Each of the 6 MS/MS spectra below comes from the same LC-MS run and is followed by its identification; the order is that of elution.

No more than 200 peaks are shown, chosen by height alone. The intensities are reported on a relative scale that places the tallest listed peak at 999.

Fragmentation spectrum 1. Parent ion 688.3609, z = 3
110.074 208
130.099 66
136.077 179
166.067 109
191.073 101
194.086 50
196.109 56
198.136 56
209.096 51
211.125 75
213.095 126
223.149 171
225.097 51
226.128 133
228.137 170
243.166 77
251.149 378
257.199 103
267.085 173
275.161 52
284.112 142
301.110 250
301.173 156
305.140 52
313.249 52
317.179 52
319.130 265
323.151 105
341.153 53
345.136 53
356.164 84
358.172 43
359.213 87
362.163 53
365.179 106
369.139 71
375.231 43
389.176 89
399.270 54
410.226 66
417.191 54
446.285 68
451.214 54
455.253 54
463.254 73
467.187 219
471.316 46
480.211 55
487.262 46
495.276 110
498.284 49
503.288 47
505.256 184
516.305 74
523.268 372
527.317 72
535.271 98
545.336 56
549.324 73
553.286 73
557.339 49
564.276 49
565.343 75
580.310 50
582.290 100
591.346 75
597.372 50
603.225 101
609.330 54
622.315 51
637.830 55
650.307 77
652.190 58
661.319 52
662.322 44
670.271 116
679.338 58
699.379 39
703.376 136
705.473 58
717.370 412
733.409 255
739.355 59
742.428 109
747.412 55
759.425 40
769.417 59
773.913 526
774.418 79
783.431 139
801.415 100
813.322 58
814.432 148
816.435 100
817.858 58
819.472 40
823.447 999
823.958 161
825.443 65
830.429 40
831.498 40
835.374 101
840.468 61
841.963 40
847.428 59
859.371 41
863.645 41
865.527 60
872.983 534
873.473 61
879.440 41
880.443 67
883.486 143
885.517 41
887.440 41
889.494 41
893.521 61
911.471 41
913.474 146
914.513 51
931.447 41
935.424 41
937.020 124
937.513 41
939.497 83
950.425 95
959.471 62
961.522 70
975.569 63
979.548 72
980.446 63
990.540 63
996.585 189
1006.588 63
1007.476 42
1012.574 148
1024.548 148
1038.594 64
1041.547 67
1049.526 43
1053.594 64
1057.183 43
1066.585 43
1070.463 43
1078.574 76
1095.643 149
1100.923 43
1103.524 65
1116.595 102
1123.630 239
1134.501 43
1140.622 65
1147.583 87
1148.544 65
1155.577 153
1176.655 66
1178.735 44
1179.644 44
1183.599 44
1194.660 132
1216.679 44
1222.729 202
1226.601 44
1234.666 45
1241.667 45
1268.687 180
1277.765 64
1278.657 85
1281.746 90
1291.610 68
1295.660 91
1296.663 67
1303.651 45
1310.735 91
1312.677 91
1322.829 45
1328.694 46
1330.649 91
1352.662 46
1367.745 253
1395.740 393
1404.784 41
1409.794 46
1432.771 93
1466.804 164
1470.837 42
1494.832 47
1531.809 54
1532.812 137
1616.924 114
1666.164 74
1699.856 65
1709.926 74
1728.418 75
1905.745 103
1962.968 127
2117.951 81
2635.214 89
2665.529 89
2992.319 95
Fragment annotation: {"191.073": "y2 +GD", "319.130": "y3 +Q", "990.540": "y9", "553.286": "y10++ +D", "1330.649": "y12 +PQ", "251.149": "b2 +LH", "365.179": "b4 +GG", "523.268": "b6 +SA", "733.409": "b8 +PL", "830.429": "b9 +P", "717.370": "b14++", "773.913": "b15++ +L", "823.447": "b16++ +V", "872.983": "b17++ +V", "937.020": "b18++ +Q", "301.110": "y3-H2O", "759.425": "y7-H2O", "816.435": "y8-H2O", "487.262": "y9-NH3++", "1312.677": "y12-H2O", "505.256": "b6-H2O", "1268.687": "b13-H2O", "814.432": "b16-H2O++", "223.149": "a2", "495.276": "a6", "341.153": "int. PQD", "110.074": "imm(H)", "774.418": "b15++ iso1", "823.958": "b16++ iso1", "873.473": "b17++ iso1", "937.513": "b18++ iso1"}
Putative IDs:
  LHGGSAPLPQDRGFLVVQGD, high, 99%
Taxon: Homo sapiens

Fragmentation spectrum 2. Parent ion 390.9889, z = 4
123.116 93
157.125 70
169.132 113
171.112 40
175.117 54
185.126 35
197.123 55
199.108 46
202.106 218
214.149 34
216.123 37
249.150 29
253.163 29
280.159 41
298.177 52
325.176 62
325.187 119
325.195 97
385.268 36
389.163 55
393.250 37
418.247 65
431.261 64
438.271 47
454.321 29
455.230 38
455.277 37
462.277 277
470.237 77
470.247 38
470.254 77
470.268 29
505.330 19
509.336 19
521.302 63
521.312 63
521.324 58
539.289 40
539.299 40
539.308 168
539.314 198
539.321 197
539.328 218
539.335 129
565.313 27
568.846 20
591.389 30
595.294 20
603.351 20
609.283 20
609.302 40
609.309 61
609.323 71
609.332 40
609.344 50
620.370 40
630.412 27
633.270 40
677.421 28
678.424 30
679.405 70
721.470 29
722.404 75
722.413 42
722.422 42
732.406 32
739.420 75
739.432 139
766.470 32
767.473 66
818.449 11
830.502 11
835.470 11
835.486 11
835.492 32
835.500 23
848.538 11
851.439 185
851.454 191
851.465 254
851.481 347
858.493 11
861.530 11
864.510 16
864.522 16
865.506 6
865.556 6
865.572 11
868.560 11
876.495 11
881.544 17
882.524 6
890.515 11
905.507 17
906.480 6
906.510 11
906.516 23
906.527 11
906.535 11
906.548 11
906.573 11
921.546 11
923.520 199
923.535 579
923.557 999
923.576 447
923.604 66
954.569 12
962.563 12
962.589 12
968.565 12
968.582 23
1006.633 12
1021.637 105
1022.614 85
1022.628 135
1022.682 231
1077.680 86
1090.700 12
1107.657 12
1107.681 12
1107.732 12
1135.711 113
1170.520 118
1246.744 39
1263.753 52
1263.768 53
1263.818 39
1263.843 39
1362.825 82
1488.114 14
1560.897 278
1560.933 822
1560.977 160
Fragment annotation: {"175.117": "y1 +R", "470.247": "y4 +HGT", "739.432": "y6 +IR", "923.557": "y8 +AL", "462.277": "y8++", "1022.628": "y9 +V", "1135.711": "y10 +L", "1263.768": "y11 +Q", "1362.825": "y12 +V", "199.108": "b2 +TP", "298.177": "b3 +V", "539.321": "b5 +QL", "609.323": "y5-NH3", "722.404": "y6-NH3", "835.492": "y7-NH3", "418.247": "y7-NH3++", "906.516": "y8-NH3", "1246.744": "y11-NH3", "521.312": "b5-H2O", "620.370": "b6-H2O", "171.112": "a2", "1560.933": "parent", "325.187": "int. PVQ", "438.271": "int. PVQL", "454.321": "int. ALIR"}
Putative IDs:
  TPVQLVALIRHGTR, high, 99%
Taxon: Homo sapiens

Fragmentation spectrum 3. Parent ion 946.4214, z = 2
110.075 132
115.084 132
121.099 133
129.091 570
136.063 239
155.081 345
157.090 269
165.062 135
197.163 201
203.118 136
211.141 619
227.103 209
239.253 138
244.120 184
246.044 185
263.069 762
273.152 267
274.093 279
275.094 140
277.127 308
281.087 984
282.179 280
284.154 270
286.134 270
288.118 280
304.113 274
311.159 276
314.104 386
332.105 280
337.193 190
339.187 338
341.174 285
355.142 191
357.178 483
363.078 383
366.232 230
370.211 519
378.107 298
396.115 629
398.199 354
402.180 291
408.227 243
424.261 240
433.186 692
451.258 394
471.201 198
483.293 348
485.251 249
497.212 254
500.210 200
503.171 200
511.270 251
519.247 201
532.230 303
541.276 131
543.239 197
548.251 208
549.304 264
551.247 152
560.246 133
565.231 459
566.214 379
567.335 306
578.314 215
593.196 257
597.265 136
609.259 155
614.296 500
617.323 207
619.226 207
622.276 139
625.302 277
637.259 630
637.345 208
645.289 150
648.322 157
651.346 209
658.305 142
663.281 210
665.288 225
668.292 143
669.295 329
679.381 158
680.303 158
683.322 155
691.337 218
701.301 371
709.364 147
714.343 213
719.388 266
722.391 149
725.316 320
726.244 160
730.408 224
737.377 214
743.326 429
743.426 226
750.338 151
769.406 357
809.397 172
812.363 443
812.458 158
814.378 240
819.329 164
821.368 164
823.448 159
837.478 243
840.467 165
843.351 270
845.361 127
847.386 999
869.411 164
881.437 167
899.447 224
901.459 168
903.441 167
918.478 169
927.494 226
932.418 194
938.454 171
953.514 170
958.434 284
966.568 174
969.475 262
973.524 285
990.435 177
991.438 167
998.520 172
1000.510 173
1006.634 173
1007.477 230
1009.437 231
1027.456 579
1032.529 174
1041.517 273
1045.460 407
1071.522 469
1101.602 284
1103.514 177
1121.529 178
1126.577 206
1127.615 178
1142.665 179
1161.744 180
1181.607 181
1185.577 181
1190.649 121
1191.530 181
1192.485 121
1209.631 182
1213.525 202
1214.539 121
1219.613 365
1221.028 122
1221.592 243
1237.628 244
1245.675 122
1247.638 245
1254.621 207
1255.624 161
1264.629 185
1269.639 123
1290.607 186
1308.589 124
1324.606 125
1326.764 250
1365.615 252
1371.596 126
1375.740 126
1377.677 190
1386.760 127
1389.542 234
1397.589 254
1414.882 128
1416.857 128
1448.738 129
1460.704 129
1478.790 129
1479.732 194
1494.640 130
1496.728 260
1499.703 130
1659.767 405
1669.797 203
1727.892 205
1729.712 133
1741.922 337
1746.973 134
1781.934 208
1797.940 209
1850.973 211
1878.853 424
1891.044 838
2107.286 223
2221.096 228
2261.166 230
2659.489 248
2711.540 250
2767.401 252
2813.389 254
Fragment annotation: {"281.087": "y2 +M(ox)D", "396.115": "y3 +D", "566.214": "y5 +GL", "637.259": "y6 +A", "750.338": "y7 +L", "847.386": "y8 +P", "1191.530": "y12", "1494.640": "y15 +SES", "398.199": "b5", "485.251": "b6 +S", "614.296": "b7 +E", "701.301": "b8 +S", "958.434": "b11 +EAG", "1045.460": "b12 +S", "1496.728": "b17", "263.069": "y2-H2O", "378.107": "y3-H2O", "619.226": "y6-H2O", "1389.542": "y14-H2O", "683.322": "b8-H2O", "812.363": "b9-H2O", "1027.456": "b12-H2O", "1237.628": "b14-H2O", "1308.589": "b15-H2O", "1365.615": "b16-H2O", "1478.790": "b17-H2O", "370.211": "a5", "288.118": "int. SEA", "304.113": "int. SES", "357.178": "int. AGLD", "433.186": "int. GLDM(ox)"}
Putative IDs:
  SPGGVSESEAGSPLAGLDM(ox)D, high, 99%
Taxon: Homo sapiens

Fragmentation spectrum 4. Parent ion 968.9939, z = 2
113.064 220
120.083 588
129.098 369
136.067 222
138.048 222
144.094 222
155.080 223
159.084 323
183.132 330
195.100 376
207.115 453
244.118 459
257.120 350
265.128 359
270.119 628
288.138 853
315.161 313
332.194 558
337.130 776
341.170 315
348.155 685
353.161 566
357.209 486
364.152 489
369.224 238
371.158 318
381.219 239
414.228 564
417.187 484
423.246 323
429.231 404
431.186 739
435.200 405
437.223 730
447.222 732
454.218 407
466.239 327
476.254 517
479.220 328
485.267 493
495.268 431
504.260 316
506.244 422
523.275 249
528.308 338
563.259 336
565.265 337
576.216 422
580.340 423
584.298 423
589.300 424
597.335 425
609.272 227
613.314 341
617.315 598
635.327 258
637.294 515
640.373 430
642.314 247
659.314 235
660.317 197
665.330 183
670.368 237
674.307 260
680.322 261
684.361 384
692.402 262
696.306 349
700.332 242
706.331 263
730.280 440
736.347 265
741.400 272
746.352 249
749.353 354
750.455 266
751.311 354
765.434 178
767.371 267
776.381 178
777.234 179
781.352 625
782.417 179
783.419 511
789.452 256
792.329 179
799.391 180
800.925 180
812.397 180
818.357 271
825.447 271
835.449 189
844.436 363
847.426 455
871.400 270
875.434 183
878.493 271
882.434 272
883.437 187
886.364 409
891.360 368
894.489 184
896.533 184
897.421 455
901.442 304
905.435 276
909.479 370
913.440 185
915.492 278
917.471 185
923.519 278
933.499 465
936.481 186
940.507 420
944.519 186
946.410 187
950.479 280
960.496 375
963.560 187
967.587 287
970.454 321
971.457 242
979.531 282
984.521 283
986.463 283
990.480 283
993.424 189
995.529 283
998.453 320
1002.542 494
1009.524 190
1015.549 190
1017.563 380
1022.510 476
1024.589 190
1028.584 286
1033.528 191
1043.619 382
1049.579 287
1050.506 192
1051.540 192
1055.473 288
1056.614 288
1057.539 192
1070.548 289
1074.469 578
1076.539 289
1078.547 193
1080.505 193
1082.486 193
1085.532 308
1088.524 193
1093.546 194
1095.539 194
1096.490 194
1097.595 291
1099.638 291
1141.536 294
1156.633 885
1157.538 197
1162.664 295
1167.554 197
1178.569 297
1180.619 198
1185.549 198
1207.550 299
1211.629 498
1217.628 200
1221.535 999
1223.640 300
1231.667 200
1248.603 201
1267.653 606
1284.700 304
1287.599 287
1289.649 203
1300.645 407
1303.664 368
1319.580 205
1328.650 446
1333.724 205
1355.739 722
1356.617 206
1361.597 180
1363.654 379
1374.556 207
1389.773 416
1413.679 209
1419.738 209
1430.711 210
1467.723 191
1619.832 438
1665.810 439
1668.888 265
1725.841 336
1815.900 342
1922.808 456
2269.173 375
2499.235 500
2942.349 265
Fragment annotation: {"332.194": "y3 +KAN", "447.222": "y4 +D", "617.315": "y6 +AV", "844.436": "y8 +NI", "915.492": "y9 +A", "1028.584": "y10 +L", "1099.638": "y11 +A", "1156.633": "y12 +G", "1284.700": "y13 +Q", "1355.739": "y14 +A", "781.352": "b7", "1022.510": "b10 +GAL", "1093.546": "b11 +A", "1207.550": "b12 +N", "315.161": "y3-NH3", "1267.653": "y13-NH3", "1467.723": "y15-NH3", "288.138": "b3-H2O", "435.200": "b4-H2O", "1076.539": "b11-NH3", "1303.664": "b13-NH3", "960.496": "parent-NH3++", "348.155": "int. FEA", "364.152": "int. SFE", "120.083": "imm(F)"}
Putative IDs:
  FASFEAQGALANIAVDKAN, high, 99%
Taxon: Homo sapiens

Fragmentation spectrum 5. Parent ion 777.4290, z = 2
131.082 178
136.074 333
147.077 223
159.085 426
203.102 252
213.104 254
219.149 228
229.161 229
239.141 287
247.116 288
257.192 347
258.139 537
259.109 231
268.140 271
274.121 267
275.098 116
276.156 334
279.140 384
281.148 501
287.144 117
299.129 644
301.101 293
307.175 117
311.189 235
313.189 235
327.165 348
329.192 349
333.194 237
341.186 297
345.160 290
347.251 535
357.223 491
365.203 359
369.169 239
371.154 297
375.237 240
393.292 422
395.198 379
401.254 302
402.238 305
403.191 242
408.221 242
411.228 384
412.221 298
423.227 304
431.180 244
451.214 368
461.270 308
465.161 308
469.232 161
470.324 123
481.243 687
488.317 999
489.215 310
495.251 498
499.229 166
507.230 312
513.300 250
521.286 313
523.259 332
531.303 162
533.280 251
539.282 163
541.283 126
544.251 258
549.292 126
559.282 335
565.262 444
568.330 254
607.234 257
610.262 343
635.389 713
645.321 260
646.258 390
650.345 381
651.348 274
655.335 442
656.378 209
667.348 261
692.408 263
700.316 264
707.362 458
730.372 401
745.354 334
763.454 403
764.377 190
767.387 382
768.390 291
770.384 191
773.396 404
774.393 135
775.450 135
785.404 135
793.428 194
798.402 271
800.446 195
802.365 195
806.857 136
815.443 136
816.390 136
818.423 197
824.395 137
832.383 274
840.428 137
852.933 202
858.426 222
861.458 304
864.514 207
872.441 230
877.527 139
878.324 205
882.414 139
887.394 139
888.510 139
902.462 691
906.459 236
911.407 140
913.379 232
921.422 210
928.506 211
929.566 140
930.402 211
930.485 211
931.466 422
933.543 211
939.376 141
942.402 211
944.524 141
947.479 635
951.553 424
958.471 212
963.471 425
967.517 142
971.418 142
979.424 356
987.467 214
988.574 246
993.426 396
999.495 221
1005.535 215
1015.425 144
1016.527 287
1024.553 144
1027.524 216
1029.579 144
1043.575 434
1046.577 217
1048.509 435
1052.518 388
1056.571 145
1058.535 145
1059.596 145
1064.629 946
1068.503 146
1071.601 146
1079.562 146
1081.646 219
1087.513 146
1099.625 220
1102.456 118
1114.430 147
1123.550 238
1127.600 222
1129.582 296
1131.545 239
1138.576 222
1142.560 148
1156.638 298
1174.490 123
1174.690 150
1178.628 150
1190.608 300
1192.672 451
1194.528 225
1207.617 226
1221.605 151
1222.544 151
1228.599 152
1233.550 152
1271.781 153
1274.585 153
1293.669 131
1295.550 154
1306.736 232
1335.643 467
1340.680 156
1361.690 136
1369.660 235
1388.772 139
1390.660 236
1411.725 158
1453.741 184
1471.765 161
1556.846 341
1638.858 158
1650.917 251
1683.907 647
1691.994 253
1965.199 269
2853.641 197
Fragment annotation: {"147.077": "y2 +GA", "375.237": "b3 +KFV", "488.317": "b4 +I", "635.389": "b5 +F", "692.408": "b6 +G", "763.454": "b7 +A", "864.514": "b8 +T", "951.553": "b9 +S", "1064.629": "b10 +L", "1192.672": "b11 +Q", "1306.736": "b12 +N", "773.396": "y8-H2O", "1048.509": "y11-H2O", "357.223": "b3-H2O", "470.324": "b4-H2O", "933.543": "b9-H2O", "1046.577": "b10-H2O", "1174.690": "b11-H2O", "347.251": "a3", "774.393": "y8-H2O iso1"}
Putative IDs:
  KFVIFGATSLQNTGA, fairly high, 90%
Taxon: Homo sapiens

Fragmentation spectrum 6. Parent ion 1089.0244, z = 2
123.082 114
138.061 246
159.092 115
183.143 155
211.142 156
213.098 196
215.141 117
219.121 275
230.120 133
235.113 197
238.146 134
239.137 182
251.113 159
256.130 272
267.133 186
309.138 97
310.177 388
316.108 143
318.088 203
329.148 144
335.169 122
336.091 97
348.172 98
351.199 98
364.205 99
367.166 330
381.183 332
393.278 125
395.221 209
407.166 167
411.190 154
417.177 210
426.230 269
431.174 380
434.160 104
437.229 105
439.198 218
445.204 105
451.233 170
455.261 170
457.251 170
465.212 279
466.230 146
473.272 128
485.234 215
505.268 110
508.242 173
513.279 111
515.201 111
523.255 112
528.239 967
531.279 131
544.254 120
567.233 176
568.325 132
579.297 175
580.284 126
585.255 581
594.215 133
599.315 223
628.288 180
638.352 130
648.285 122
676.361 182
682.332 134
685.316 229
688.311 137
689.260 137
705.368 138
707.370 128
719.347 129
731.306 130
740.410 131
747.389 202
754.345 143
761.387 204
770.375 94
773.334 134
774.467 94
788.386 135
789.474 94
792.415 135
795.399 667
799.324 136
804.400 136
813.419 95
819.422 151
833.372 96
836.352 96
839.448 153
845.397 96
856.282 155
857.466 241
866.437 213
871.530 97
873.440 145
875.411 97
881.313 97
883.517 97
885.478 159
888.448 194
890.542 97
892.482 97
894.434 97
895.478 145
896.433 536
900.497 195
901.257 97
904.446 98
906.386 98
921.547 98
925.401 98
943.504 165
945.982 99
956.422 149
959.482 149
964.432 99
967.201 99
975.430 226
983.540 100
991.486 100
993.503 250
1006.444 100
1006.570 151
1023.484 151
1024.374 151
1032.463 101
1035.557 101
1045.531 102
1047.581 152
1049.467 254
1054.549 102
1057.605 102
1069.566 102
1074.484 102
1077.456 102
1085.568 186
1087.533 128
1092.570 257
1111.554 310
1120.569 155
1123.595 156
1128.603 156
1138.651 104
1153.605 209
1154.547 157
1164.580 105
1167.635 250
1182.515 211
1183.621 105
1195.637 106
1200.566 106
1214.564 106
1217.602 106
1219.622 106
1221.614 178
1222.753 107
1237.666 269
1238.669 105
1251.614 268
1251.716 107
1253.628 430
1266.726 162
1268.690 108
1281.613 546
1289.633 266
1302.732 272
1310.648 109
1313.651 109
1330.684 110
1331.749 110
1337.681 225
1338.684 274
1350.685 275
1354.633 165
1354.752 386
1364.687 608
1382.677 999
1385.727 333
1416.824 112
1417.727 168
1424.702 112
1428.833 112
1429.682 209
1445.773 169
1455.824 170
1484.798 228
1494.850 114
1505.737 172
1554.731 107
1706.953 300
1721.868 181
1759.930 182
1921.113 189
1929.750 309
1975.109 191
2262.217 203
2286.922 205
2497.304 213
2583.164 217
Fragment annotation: {"431.174": "y4", "528.239": "y5 +P", "585.255": "y6 +G", "795.399": "y8 +PL", "896.433": "y9 +T", "1385.727": "y13", "1484.798": "y14 +V", "1111.554": "b9", "1182.515": "b10 +A", "1281.613": "b11 +V", "1382.677": "b12 +T", "316.108": "y3-H2O", "567.233": "y6-H2O", "1164.580": "b10-H2O", "1364.687": "b12-H2O", "788.386": "b14-NH3++", "235.113": "a2", "1154.547": "a10", "1253.628": "a11", "367.166": "int. GPPD", "381.183": "int. PPDA"}
Putative IDs:
  FDSDVEVYRAVTPLGPPDAE, fairly high, 90%
Taxon: Homo sapiens

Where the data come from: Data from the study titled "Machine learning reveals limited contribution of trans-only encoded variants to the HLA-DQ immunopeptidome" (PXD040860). The sample was obtained from Homo sapiens. Sample conditions: run type: fraction series; strain: IHW09043; material: HLA-homozygous B lymphoblastoid cells; medium: RPMI with 15% fetal bovine serum and sodium pyruvate; extract: HLA-DQ-bound peptides (SPVL3 antibody affinity eluate); fraction: RP-HPLC fraction 23. Digestion: none; peptides measured without protease treatment. Instrument | TripleTOF 5600.